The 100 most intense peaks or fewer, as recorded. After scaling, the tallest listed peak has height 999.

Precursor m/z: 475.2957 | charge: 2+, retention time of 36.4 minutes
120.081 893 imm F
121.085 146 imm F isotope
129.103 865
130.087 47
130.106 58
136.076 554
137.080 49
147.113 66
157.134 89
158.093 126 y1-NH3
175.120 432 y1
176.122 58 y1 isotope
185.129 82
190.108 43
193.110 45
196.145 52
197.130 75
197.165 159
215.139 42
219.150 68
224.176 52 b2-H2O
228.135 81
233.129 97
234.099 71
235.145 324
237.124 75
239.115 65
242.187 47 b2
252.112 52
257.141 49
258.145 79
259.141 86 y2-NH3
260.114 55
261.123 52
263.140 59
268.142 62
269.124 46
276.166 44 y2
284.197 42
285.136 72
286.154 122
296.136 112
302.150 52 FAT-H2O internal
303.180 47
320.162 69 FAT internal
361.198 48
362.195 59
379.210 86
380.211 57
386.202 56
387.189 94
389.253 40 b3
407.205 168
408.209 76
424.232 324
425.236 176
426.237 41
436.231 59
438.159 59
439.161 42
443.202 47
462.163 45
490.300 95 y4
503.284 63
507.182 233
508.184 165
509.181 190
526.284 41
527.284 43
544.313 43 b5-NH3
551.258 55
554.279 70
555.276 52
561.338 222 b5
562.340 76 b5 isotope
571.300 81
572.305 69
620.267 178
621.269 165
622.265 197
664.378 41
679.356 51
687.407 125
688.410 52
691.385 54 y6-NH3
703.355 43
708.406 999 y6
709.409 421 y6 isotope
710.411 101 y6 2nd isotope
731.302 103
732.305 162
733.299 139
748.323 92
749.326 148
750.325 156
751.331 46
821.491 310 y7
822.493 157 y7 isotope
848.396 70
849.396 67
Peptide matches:
#1 KIFATLTR (99%)
Elemental formula: C44H76N12O11 | Calculated monoisotopic mass: 948.5757 Da | Matched intensity: 36% | Bonds covered: 7 of 7 | Protein match: Telomere-associated protein RIF1 (RIF1, Q5UIP0) | Taxon: Homo sapiens | Neutral mass: 948.577 Da | Order not fixed by the main ion series: none

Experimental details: Sample origin: Homo sapiens. Sample conditions: strain: HEK293T; material: cells; genotype: SFB tag knock-in at endogenous RIF1 N-terminus; treatment: bait: SFB-RIF1; extract: soluble fraction, tandem affinity purification. Enzyme: trypsin. Fragmentation: HCD; instrument: Q Exactive HF.